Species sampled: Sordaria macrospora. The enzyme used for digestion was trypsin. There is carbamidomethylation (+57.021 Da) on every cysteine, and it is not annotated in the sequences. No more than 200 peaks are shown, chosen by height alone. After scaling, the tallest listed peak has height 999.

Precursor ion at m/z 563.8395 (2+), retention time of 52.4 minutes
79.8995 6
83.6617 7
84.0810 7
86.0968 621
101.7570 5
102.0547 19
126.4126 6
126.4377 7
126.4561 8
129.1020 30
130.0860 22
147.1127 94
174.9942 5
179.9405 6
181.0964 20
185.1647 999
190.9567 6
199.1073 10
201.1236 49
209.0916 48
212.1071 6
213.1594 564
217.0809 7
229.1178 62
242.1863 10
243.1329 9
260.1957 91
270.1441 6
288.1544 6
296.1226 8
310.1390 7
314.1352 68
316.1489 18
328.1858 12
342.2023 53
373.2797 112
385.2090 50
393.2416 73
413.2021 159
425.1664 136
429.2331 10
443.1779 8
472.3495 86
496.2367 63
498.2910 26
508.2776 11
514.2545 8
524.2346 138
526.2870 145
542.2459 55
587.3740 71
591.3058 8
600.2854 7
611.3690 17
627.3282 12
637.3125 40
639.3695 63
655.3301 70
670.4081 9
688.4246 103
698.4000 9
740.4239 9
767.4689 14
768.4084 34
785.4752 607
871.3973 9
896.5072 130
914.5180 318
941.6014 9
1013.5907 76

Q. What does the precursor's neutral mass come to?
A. Mass (neutral) 1125.664 Da, computed as (m/z − 1.00728) × 2.

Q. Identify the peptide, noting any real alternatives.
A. IVEPTDVILK (0.99)

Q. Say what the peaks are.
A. 185.1647 (a2); 86.0968 (immonium L/I); 785.4752 (y7); 213.1594 (b2); 914.5180 (y8); 413.2021 (int(PTDV)); 526.2870 (int(PTDVI)); 896.5072 (y8-H2O); 373.2797 (y3); 688.4246 (y6); 147.1127 (y1); 260.1957 (y2); 472.3495 (y4); 1013.5907 (y9); 393.2416 (y7²⁺); 587.3740 (y5); 655.3301 (b6); 314.1352 (int(PTD)); 639.3695 (int(PTDVIL)); 229.1178 (int(VE)); 342.2023 (b3); 201.1236 (int(VE-CO)); 637.3125 (b6-H2O); 129.1020 (y1-H2O); 498.2910 (y9-H2O²⁺); 130.0860 (y1-NH3); 181.0964 (int(PT-H2O)); 102.0547 (immonium E); 316.1489 (int(TDV)); 767.4689 (y7-H2O); 328.1858 (int(DVI)); 199.1073 (int(PT)); 242.1863 (y2-H2O); 429.2331 (int(TDVI)); 670.4081 (y6-H2O); 296.1226 (int(PTD-H2O)); 443.1779 (int(EPTD)); 217.0809 (int(TD)); 84.0810 (immonium K-NH3)

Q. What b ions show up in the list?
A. b2, b3 and b6.

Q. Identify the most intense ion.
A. Peak at m/z 185.1647, assigned a2: the first 2 residues (IV), charge 1+, minus CO.

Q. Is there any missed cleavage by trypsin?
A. Missed sites: 0.